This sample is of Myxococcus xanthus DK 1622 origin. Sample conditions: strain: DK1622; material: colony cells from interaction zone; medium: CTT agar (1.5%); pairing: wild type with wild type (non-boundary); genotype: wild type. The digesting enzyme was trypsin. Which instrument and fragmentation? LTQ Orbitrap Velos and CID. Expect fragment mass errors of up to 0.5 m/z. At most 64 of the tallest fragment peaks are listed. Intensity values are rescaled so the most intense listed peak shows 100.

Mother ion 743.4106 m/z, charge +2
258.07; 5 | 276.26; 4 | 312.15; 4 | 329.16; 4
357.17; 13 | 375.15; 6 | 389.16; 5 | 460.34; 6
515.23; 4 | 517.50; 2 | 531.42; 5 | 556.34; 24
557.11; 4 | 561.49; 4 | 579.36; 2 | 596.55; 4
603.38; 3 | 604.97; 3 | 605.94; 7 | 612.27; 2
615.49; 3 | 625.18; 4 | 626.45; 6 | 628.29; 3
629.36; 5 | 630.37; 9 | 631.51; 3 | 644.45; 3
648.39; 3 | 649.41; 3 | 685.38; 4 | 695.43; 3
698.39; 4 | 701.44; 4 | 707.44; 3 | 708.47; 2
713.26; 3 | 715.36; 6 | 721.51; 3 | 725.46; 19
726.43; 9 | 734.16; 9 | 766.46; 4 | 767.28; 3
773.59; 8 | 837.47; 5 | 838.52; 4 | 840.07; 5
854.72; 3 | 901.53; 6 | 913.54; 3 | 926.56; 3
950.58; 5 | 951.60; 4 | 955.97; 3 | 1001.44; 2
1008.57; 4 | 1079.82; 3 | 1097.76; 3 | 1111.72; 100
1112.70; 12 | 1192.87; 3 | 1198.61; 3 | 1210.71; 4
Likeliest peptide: GMSVPLQELAALTR
P(correct): 99%
Mods: none
Molecular formula: C64H112N18O20S
Calculated monoisotopic mass: 1484.8021 Da
Error: +3.1 ppm
Share of listed intensity explained: 52%
Source protein: TerB family tellurite resistance protein (HNV28_13960, A0A7Y4IIF9)
Location: 38-51
Species: Myxococcus xanthus
Measured neutral mass: 1484.807 Da
Residues whose order the peaks leave open: G1-M2, S3-V4, P5-L6, L12-R14
Interpreted peaks: b3-H2O (258.07), b4-H2O (357.17), b4 (375.15), y4 (460.34), y5 (531.42), y10++ (556.34), y6-H2O (626.45), y6 (644.45), y12++ (649.41), b7-H2O (695.43), p-H2O++ (734.16), y7 (773.59), y8 (901.53), b10-H2O (1008.57), b11 (1097.76), y10 (1111.72), y10 isotope (1112.70)